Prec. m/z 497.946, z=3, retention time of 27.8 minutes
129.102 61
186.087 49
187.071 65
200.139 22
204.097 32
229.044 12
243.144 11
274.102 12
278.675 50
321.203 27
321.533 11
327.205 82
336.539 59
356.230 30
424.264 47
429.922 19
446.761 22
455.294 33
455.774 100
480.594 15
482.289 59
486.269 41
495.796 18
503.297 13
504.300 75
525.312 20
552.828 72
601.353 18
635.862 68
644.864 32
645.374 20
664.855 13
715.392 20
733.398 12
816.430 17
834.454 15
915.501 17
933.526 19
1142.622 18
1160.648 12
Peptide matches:
#1 KNIVTPRTPPPSQG - very high
PTMs: none; Formula: C65H110N20O20; Cleavages seen: 10 of 13; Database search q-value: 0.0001; Protein: Myelin basic protein (MBP, P02686)
Assigned peaks:
129.102 61 ?
186.087 49 y(2)-H2O
187.071 65 y(2)-NH3
200.139 22 ?
204.097 32 y(2)
229.044 12 ?
243.144 11 b(2)
274.102 12 y(3)-NH3
278.675 50 b(5)++
321.203 27 ?
321.533 11 ?
327.205 82 b(6)++
336.539 59 ?
356.230 30 b(3)
424.264 47 ?
429.922 19 ?
446.761 22 ?
455.294 33 b(4)
455.774 100 b(8)++
480.594 15 ?
482.289 59 ?
486.269 41 ?
495.796 18 b(9)-NH3++
503.297 13 ?
504.300 75 b(9)++
525.312 20 ?
552.828 72 b(10)++
601.353 18 b(11)++
635.862 68 b(12)-H2O++
644.864 32 b(12)++
645.374 20 ?
664.855 13 ?
715.392 20 ?
733.398 12 ?
816.430 17 ?
834.454 15 ?
915.501 17 ?
933.526 19 ?
1142.622 18 ?
1160.648 12 ?

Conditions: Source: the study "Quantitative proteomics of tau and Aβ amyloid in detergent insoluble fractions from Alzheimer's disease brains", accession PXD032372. The sample under study is from Homo sapiens. Sample details: material: frontal cortex; clinical group: Alzheimer's disease. The protein sample was treated with Lys-N for digestion. MS2 spectra: HCD, acquired on Orbitrap Eclipse.